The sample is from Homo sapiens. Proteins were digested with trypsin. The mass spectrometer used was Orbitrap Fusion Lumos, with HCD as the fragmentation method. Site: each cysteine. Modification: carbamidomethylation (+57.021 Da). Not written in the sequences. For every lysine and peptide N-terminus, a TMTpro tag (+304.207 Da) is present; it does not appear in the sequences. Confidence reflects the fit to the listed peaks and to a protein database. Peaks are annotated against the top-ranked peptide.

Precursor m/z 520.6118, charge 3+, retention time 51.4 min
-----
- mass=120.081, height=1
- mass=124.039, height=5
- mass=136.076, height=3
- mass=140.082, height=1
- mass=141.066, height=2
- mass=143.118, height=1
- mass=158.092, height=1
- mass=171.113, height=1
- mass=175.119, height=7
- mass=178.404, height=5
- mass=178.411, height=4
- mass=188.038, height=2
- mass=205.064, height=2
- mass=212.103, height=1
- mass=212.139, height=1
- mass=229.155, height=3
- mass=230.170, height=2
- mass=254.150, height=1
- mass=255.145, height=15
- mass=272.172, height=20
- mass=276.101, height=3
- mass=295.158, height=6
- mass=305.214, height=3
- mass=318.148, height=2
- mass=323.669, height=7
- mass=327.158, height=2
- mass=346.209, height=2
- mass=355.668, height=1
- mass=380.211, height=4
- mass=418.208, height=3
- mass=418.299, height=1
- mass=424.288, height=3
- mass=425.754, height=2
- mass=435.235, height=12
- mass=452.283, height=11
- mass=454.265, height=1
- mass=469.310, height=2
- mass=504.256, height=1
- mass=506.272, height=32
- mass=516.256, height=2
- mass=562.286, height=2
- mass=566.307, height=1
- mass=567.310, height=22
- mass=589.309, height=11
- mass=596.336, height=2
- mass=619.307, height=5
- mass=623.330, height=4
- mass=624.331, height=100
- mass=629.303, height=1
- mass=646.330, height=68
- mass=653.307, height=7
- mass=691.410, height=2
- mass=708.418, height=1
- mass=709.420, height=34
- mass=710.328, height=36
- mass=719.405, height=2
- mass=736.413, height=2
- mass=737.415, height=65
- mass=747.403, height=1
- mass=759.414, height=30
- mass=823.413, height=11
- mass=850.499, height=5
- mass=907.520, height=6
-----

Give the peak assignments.
y1 +R (175.119); y2 +P (272.172); y3 +Y (435.235); y4 +A (506.272); y5 +M[+15.9949] (653.307); y5 2+ (327.158); y6 +G (710.328); y6 2+ (355.668); y7 +L (823.413); b1 +F (452.283); b2 +D (567.310); b3 +G (624.331); b4 +I (737.415); b5 +L (850.499); b6 +G (907.520); y1-NH3 (158.092); y2-NH3 (255.145); y3-NH3 (418.208); y5-CH4SO (589.309); y5-CH4SO 2+ (295.158); y6-CH4SO (646.330); y6-CH4SO 2+ (323.669); y7-CH4SO (759.414); b4-H2O (719.405); a1 (424.288); a3 (596.336); a4 (709.420); int. GI-CO (143.118); int. GI (171.113); int. GM[+15.9949] (205.064); int. GM[+15.9949]A (276.101); int. LGM[+15.9949] (318.148); imm F (120.081); imm Y (136.076); whole tag (305.214)

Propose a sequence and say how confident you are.
FDGILGM[+15.9949]AYPR
Probability correct: 99%
Competing matches: none close

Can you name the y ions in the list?
y1, y2, y3, y4, y5, y6 and y7.